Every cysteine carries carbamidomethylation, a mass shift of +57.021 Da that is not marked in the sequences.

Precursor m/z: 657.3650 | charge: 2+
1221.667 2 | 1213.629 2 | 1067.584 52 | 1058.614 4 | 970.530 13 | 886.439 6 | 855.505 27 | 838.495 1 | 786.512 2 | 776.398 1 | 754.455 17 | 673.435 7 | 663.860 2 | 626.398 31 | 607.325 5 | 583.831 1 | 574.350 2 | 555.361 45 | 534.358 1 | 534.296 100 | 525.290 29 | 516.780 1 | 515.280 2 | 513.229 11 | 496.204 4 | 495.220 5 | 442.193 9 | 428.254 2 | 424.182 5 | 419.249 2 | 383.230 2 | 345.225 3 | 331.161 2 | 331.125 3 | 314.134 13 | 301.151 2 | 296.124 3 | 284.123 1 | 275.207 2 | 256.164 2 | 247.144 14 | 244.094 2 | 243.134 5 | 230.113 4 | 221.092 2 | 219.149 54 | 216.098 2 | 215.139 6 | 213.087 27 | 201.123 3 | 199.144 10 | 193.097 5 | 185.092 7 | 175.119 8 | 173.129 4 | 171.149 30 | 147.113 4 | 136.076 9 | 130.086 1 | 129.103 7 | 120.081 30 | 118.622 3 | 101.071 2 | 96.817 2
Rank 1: FVPDTQAPLGIR
Reliability: high
Mods: none
Elemental formula: C60H96N16O17
Theoretical neutral mass: 1312.7139 Da
Mass error: +1.1 ppm
Intensity explained: 76%
Bonds covered: 9 of 11
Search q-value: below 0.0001
Protein: Phenylalanine--tRNA ligase beta subunit (pheT, Q8XE32)
Neutral mass: 1312.715 Da
Peak identities: {"imm(Q)": 101.071, "imm(F)": 120.081, "y1": 175.119, "PD-28 internal": 185.092, "PD internal": 213.087, "a2": 219.149, "TQ internal": 230.113, "b2": 247.144, "PDT-18 internal": 296.124, "TQA internal": 301.151, "PDT internal": 314.134, "y3": 345.225, "y8-18^2+": 419.249, "y8^2+": 428.254, "PDTQ internal": 442.193, "PDTQA internal": 513.229, "y10-18^2+": 525.290, "y10^2+": 534.296, "y5": 555.361, "y11^2+": 583.831, "y6": 626.398, "y7": 754.455, "y8": 855.505, "y9": 970.530, "y10": 1067.584}

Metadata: The biological source of the sample is Escherichia coli. The sample: strain: K-12; material: cell pellet; medium: M9 minimal medium with glucose. The peptides come from proteins digested with trypsin. Instrument = Q Exactive Plus; fragmentation = HCD.